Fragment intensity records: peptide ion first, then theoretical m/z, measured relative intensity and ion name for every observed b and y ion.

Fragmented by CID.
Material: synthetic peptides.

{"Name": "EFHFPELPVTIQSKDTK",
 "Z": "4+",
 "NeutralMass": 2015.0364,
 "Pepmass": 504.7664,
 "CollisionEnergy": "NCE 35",
 "mz": [147.1128,236.1292,246.1448,248.1605,277.1183,329.6528,340.5292,353.6901,363.1874,372.8802,394.1741,410.5748,414.1772,450.7162,453.5891,460.7560,491.2824,499.2425,510.2902,534.9628,548.7767,558.8166,561.2456,578.3144,580.6490,590.3017,599.3006,615.3586,623.9843,655.8426,658.2984,679.8799,706.3730,719.8719,728.4063,763.3879,787.3409,819.4570,870.4700,900.4250,920.5048,1096.5463,1197.5939],
 "int": [1,1,1,9,1,1,1,1,1,97,1,5,1,11,1,5,2,1,2,1,1,100,1,1,1,9,1,5,1,1,1,1,1,1,1,1,2,1,1,6,1,1,1],
 "annotation": ["y1","y6³⁺","y4²⁺","y2","b2","b5²⁺","y9³⁺","y6²⁺","y3","y10³⁺","b6²⁺","y11³⁺","b3","b7²⁺","y12³⁺","y8²⁺","y4","b8²⁺","y9²⁺","y14³⁺","b9²⁺","y10²⁺","b4","y5","y15³⁺","b15³⁺","b10²⁺","y11²⁺","b16³⁺","b11²⁺","b5","y12²⁺","y6","b12²⁺","y13²⁺","b13²⁺","b6","y7","y15²⁺","b7","y8","b9","b10"]}

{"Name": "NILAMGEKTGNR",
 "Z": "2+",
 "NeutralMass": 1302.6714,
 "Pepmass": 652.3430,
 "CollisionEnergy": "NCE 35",
 "mz": [228.1343,289.1619,341.2183,346.1833,381.1987,412.2554,429.2311,447.2310,482.2375,508.2657,538.7795,543.2960,565.2872,575.3260,595.3215,600.3174,704.3686,729.3600,761.3900,857.4550,892.4305,958.5026,963.4677,1015.5241,1076.5518,1129.5670],
 "int": [14,1,24,7,1,22,2,31,20,2,100,8,2,22,9,10,10,7,64,3,55,4,63,1,37,4],
 "annotation": ["b2","y2","b3","y3","y7²⁺","b4","b8²⁺","y4","y9²⁺","b10²⁺","y10²⁺","b5","b11²⁺","y5","y11²⁺","b6","y6","b7","y7","b8","y8","b9","y9","b10","y10","b11"]}

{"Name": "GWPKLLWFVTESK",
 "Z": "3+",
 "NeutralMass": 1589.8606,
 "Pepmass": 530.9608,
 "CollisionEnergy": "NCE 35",
 "mz": [182.0974,234.1448,235.1315,244.1080,282.1554,341.1608,348.2156,355.6896,363.1874,441.2552,448.7292,464.2351,469.2558,505.2713,514.7894,563.3035,564.3237,582.3398,614.8475,625.8608,674.3872,679.3688,695.4239,710.3719,722.8848,767.4268,881.5032,896.4512,1009.5353,1028.5717,1122.6194,1127.6400],
 "int": [1,1,1,13,1,1,1,4,1,2,4,6,1,2,6,6,7,1,1,1,100,1,2,4,1,1,2,1,1,1,1,1],
 "annotation": ["y3²⁺","y2","b4²⁺","b2","y5²⁺","b3","b6²⁺","y6²⁺","y3","b7²⁺","y7²⁺","y4","b4","y8²⁺","b8²⁺","y5","b9²⁺","b5","b10²⁺","y10²⁺","y11²⁺","b11²⁺","b6","y6","b12²⁺","y12²⁺","b7","y7","y8","b8","y9","b9"]}

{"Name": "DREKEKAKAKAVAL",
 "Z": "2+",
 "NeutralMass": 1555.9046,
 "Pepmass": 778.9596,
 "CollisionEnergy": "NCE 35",
 "mz": [493.2749,501.3395,528.7935,529.2729,572.3766,592.8409,628.3595,658.3155,677.8937,700.4716,713.4122,721.4461,771.5087,786.4105,857.4476,899.6036,985.5425,1056.5796,1184.6746],
 "int": [3,1,10,10,8,16,26,14,93,16,100,47,3,2,4,5,11,7,1],
 "annotation": ["b8²⁺","y5","b9²⁺","b4","y6","b10²⁺","b11²⁺","b5","b12²⁺","y7","b13²⁺","y13²⁺","y8","b6","b7","y9","b8","b9","b10"]}

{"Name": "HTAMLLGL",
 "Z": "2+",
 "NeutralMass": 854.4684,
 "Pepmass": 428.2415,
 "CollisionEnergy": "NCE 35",
 "mz": [132.1019,189.1234,221.0994,239.1139,277.6414,302.2074,310.1510,334.1834,362.6942,415.2915,441.1915,546.3320,554.2755,617.3691,667.3596,718.4167,724.3810],
 "int": [6,45,1,1,1,16,1,5,23,3,4,1,24,1,100,1,46],
 "annotation": ["y1","y2","b4²⁺","b2","b5²⁺","y3","b3","b6²⁺","b7²⁺","y4","b4","y5","b5","y6","b6","y7","b7"]}

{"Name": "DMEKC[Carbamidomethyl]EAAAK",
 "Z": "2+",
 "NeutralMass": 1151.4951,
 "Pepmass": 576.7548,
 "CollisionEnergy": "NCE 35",
 "mz": [218.1499,245.1370,247.0747,289.1870,325.1523,360.2242,376.1173,389.1998,397.1464,432.6649,453.7211,468.1835,489.2667,504.2122,519.2413,649.2974,664.2429,777.3923,793.2855,864.3226,906.4349,935.3597,1006.3969,1037.4755],
 "int": [8,1,7,7,2,13,8,12,2,5,12,18,9,11,100,35,4,19,9,6,12,8,20,1],
 "annotation": ["y2","y5²⁺","b2","y3","y6²⁺","y4","b3","y7²⁺","b6²⁺","b7²⁺","y8²⁺","b8²⁺","y5","b4","y9²⁺","y6","b5","y7","b6","b7","y8","b8","b9","y9"]}

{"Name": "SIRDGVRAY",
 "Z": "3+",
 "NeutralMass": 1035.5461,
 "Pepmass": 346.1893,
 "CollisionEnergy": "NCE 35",
 "mz": [179.1159,182.0812,201.1234,205.1133,236.6293,253.1183,254.6475,265.1401,283.1583,314.6743,340.6718,357.2245,392.7249,409.2194,418.7223,428.2434,472.2514,475.2643,508.2878,529.2729,565.3093,628.3413,680.3362],
 "int": [1,5,6,1,4,2,1,1,1,2,37,1,3,20,100,14,1,9,2,1,2,1,1],
 "annotation": ["b3²⁺","y1","b2","y3²⁺","b4²⁺","y2","y4²⁺","b5²⁺","y5²⁺","b6²⁺","y6²⁺","b3","b7²⁺","y3","y7²⁺","b8²⁺","b4","y8²⁺","y4","b5","y5","b6","y6"]}

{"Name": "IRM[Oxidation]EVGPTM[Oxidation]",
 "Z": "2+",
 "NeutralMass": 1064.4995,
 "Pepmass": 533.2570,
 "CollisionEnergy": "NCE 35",
 "mz": [166.0532,267.1009,270.1924,273.6389,323.1731,351.6838,364.1537,400.2102,417.2278,421.1751,450.7340,476.7150,520.2436,546.2704,645.3389,649.2861,702.3604,796.3215,799.4131,900.4608,952.4227],
 "int": [8,5,4,1,1,1,26,2,2,87,5,1,10,13,100,1,36,6,3,27,1],
 "annotation": ["y1","y2","b2","b4²⁺","b5²⁺","b6²⁺","y3","b7²⁺","b3","y4","b8²⁺","y8²⁺","y5","b4","b5","y6","b6","y7","b7","b8","y8"]}